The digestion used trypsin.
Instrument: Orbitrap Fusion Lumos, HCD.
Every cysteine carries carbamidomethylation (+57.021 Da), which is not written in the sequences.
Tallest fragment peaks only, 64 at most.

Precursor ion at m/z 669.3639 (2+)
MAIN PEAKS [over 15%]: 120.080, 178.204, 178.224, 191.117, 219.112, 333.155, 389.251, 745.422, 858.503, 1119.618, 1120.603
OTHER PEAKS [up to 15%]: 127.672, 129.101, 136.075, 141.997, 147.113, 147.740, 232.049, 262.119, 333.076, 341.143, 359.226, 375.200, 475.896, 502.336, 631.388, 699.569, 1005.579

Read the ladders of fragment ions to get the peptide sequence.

Precursor at m/z 669.3639 and 2+, hence neutral mass 1336.713 Da.

y ladder (C-terminus first), start = water + proton (19.018):
y1 147.113: +128.095 = K
y(n) 389.251: +242.138 = tentatively E + L/I, or K + N, order unknown
y(n) 502.336: +113.085 = L/I
y(n) 631.388: +129.052 = E
y(n) 745.422: +114.034 = N
y(n) 858.503: +113.081 = L/I
y(n) 1005.579: +147.076 = F
y(n) 1119.618: +114.039 = N
Intact peptide (MH+) less the final y ion: 218.10 = tentatively A + F, order unknown

b series, read from the N-terminus, beginning at a proton (1.007):
b2 219.112: +218.105 = tentatively A + F, order unknown
b3 333.155: +114.043 = N

Sequence with mass gaps: (218.105 Da)NFLNEL(242.138 Da)K. Read L as L or I.

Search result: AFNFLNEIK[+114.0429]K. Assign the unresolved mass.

Gap 218.105 -> AF (218.106)
Gap 242.138 -> K[+114.0429] (242.138)
The whole peptide comes to 1336.714 Da, against 1336.713 measured.

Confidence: very high
Identified fragments:
  120.080 imm. F
  129.101 y1-18
  147.113 y1
  191.117 a2
  219.112 b2
  262.119 int(FN)
  333.155 b3
  389.251 y2
  502.336 y3
  631.388 y4
  745.422 y5
  858.503 y6
  1005.579 y7
  1119.618 y8